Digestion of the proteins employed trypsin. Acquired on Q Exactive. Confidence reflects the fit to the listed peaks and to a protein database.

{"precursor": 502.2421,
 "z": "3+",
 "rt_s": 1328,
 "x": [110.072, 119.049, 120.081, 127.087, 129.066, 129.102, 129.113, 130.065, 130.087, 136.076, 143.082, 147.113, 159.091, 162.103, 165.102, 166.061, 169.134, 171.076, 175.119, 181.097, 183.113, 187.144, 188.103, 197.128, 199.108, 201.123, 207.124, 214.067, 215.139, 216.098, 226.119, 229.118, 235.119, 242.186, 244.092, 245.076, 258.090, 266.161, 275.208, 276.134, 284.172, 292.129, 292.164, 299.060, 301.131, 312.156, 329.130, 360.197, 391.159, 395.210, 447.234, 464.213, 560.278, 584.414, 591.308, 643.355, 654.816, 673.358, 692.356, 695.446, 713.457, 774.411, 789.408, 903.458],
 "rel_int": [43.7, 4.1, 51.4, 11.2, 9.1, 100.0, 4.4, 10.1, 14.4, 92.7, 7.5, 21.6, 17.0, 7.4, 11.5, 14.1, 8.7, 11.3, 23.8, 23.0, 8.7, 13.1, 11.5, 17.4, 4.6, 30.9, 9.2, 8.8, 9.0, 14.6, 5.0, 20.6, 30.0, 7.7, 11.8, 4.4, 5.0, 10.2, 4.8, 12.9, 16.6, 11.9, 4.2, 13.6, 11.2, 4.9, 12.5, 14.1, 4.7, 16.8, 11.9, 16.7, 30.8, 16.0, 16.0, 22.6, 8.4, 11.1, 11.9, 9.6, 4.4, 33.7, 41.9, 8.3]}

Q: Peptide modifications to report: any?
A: No modification to report.

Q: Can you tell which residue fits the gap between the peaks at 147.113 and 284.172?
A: The interval measures 137.059 and matches histidine (H), residue mass 137.059.

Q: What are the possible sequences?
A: FQDQQSQPVYHK
Probability: 99%
Other candidates: none close

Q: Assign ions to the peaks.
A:
y1	147.113
y2	284.172
y3	447.234
y5	643.355
b2	276.134
b3	391.159
y1-H2O	129.102
y1-NH3	130.087
y2-H2O	266.161
Imm-H	110.072
Imm-F	120.081
Imm-Y	136.076